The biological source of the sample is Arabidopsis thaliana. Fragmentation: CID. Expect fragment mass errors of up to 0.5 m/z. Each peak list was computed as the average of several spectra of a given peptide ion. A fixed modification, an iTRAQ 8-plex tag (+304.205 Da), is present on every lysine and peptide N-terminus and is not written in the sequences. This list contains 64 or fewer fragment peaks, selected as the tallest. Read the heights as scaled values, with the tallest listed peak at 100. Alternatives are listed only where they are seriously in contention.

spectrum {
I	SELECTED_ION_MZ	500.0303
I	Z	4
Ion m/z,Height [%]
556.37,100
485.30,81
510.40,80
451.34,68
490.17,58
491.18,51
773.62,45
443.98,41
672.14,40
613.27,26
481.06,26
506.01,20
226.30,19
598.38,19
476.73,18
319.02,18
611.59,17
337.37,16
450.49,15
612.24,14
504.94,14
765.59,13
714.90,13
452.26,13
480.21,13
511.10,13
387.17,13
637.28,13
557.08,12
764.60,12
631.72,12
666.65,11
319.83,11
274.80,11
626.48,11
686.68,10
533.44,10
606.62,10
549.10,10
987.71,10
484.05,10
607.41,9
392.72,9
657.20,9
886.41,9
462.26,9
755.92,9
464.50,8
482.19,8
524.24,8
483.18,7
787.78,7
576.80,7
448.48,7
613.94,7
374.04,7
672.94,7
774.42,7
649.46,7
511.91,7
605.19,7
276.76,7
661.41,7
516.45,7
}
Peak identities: 451.34 y1; 226.30 y1++; 637.28 y2; 392.72 y3++; 506.01 y5++; 556.37 y6++; 613.27 y7++; 686.68 y8++; 714.90 y9++; 626.48 b3; 886.41 b5; 443.98 b5++; 987.71 b6; 485.30 b6-H2O++; 672.14 b9-H2O++; 598.38 a3 or b8-H2O++; 773.62 b4 or b10++; 452.26 y1 isotope
Matches: {"TYGFLTPEFWK": "99%"}
PTMs: only the fixed ones
Bond coverage: 8 of 10
Order taken from the database: T1-Y2, P7-E8